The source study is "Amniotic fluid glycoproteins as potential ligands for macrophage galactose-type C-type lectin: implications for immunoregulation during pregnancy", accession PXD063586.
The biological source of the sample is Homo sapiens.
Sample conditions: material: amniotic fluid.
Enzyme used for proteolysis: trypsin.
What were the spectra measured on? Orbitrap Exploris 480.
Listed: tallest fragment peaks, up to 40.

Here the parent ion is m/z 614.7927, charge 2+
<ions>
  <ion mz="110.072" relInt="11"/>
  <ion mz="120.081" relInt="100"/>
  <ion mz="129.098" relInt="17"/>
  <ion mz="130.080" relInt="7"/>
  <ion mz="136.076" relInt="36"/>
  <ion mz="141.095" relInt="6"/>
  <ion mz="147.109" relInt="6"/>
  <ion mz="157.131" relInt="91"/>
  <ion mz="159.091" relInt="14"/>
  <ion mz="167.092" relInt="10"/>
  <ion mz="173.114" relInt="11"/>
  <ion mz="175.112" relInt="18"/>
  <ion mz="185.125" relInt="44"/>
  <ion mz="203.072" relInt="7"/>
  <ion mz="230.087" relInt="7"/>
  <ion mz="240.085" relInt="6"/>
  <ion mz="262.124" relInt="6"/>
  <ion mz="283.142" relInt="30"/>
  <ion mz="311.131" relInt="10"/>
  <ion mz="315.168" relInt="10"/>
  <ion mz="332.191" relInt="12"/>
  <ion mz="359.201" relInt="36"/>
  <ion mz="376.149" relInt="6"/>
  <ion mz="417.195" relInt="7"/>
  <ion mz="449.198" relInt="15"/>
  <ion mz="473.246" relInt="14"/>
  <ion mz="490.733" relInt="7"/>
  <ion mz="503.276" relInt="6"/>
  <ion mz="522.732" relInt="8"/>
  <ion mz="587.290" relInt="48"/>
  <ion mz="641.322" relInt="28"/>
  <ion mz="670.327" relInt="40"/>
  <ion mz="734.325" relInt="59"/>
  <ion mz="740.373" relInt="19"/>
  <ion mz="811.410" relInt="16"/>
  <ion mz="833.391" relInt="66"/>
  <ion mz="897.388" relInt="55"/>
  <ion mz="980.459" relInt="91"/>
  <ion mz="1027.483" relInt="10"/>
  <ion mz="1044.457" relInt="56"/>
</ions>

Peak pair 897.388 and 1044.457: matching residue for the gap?
The two peaks differ by 147.069; this matches phenylalanine (F), residue mass 147.068.

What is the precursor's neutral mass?
1227.571 Da. Working: subtract the proton mass 1.00728 from the m/z, then multiply by 2.

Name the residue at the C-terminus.
It is arginine (R).

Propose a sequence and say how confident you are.
AIFYM[Oxidation]NNPSR [confident]

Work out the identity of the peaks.
120.081 immonium F | 980.459 y8-CH4SO | 833.391 y7-CH4SO | 734.325 y6 | 1044.457 y8 | 897.388 y7 | 587.290 y5 | 670.327 y6-CH4SO | 359.201 y3 | 136.076 immonium Y | 449.198 y7++ | 473.246 y4 | 522.732 y8++ | 490.733 y8-CH4SO++ | 417.195 y7-CH4SO++

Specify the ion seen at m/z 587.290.
m/z 587.290 is due to y5, that is, the last 5 residues (NNPSR), charge 1+.

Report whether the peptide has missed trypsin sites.
Missed sites: 0.